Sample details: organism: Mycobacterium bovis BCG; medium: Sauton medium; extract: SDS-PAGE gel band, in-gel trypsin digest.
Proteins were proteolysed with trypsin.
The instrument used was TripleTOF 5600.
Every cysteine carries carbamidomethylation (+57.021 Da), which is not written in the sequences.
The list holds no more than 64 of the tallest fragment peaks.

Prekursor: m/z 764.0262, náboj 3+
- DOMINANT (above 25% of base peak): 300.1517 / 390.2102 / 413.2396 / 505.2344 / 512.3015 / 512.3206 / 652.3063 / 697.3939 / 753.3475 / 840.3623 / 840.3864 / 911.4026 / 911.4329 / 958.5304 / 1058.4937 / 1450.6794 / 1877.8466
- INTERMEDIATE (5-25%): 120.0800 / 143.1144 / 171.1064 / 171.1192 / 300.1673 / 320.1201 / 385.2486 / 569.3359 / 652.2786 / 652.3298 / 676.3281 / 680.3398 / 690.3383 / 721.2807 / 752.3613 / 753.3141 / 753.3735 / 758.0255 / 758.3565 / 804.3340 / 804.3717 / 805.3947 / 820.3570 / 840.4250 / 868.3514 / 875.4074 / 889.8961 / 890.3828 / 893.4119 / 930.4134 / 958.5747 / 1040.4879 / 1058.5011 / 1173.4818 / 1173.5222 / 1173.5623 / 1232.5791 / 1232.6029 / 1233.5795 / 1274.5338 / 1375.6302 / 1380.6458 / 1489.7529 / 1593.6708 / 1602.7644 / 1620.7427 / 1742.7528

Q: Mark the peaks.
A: y4 (390.2102) | y5 +D (505.2344) | y6 +F (652.3063) | y7 +T (753.3475) | y8 +S (840.3864) | y9 +A (911.4329) | y10 +F (1058.4937) | y11 +D (1173.5222) | y13 +TT (1375.6302) | y15 +AM[Oxidation] (1593.6708) | y17^2 +GQ (889.8961) | y18 +V (1877.8466) | b3 +AVE (300.1517) | b4 +I (413.2396) | b5 +V (512.3015) | b6 +G (569.3359) | b7 +Q (697.3939) | b12 (1232.5791) | b14 +FA (1450.6794) | y9-H2O (893.4119) | y10-H2O (1040.4879) | y14-NH3^2 (753.3141) | y18-H2O^2 (930.4134) | b16-H2O (1620.7427) | a4 (385.2486) | precursor-H2O^3 (758.0255) | precursor-NH3^3 (758.3565) | imm F (120.0800) | b12+i (1233.5795)

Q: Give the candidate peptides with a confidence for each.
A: {"AVEIVGQAM[Oxidation]TTDFASTFDGSAR": 0.99}

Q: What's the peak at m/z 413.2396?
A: The annotation at m/z 413.2396 is b4, which stands for the first 4 residues (AVEI), charge 1+.

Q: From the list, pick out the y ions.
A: y4, y5, y6, y7, y8, y9, y10, y11, y13, y15, y17 and y18.

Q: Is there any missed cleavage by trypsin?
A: None.

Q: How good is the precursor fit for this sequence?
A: Calculation gives m/z 764.0267, hence an error of -0.7 ppm.